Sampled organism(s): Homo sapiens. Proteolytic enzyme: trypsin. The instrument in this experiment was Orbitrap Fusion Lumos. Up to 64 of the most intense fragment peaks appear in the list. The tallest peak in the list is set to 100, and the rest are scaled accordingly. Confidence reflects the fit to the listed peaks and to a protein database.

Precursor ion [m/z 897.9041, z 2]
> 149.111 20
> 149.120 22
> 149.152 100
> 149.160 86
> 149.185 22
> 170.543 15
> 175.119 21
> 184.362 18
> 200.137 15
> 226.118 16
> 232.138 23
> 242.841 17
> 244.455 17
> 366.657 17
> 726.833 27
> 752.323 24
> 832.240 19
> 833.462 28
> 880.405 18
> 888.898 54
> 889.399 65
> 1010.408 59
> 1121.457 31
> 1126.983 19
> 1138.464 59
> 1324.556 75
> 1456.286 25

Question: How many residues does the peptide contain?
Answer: A total of 15 residues.

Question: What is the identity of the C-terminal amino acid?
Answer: R, that is, arginine.

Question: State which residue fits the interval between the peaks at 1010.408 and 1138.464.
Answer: A gap of 128.056 fits glutamine (Q), residue mass 128.059.

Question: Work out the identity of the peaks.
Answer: 175.119 [y1] | 200.137 [a2] | 232.138 [y2] | 726.833 [y12++] | 752.323 [y7] | 888.898 [precursor-H2O++] | 889.399 [precursor-H2O++ isotope] | 1010.408 [y9] | 1138.464 [y10] | 1324.556 [y11]

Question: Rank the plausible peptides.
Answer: QVDKWQEEYNGGEGR (high, 99%)

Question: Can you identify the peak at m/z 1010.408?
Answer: At m/z 1010.408 the ion is y9, which denotes the last 9 residues (EEYNGGEGR), charge 1+.

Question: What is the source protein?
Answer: Receptor-type tyrosine-protein phosphatase mu (PTPRM, P28827), residues 1370 to 1384.

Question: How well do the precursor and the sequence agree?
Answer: -1.8 ppm, based on a calculated m/z of 897.9057.

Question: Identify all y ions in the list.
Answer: y1, y2, y7, y9, y10, y11 and y12.